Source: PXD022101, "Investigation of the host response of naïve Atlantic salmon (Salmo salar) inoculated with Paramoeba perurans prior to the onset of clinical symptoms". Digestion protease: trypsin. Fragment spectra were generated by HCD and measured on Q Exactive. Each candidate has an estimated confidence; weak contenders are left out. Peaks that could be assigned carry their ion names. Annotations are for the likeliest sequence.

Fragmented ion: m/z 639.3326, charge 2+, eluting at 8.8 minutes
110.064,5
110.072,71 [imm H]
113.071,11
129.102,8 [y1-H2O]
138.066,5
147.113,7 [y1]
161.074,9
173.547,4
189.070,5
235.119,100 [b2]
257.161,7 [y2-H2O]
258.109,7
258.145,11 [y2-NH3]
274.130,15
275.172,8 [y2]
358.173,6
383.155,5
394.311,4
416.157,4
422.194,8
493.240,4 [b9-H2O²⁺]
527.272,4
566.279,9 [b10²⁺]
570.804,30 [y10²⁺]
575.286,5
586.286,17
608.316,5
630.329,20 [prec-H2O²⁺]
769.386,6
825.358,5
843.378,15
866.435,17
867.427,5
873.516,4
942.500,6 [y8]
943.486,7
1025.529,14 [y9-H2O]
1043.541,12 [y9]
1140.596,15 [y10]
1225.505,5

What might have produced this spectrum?
HPTGLRPEDQK
Confidence: 99%

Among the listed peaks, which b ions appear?
b2 and b10.

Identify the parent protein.
Plasma retinol-binding protein II (RETB1, B5X7C5), residues 155 to 165; the same sequence is also encoded elsewhere (other genes: 1).